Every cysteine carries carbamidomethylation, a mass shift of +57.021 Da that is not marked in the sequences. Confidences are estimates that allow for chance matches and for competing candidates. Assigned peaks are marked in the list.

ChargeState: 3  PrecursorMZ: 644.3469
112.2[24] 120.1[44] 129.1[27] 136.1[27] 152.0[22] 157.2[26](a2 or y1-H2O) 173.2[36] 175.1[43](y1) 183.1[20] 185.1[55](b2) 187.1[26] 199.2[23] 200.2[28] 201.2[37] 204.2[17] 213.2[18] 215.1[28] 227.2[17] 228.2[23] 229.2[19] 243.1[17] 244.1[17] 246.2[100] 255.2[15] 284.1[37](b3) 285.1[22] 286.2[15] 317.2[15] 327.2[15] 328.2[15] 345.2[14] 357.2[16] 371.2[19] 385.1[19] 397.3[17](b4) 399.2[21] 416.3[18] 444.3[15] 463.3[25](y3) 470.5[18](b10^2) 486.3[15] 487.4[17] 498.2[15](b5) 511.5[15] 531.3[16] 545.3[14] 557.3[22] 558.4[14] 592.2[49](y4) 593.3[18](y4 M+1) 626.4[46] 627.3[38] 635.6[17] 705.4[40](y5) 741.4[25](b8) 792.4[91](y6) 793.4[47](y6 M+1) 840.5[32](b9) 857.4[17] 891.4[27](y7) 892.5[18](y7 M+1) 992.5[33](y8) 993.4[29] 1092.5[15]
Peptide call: LAVLTGDAVVTVSLECQR
Confidence: near certain
PTMs: only the fixed ones
Elemental formula: C82H143N23O28S
Theoretical neutral mass: 1930.0194 Da
Precursor mass error: -0.3 ppm
Share of listed intensity explained: 37%
Observed mass: 1930.019 Da

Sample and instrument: Species of origin: Salmonella phage SPN3US. Sample details: material: cells; medium: M9CA medium with glucose. The digesting enzyme was trypsin. Measured on Orbitrap Fusion Lumos. Expect fragment mass errors of up to 0.5 m/z.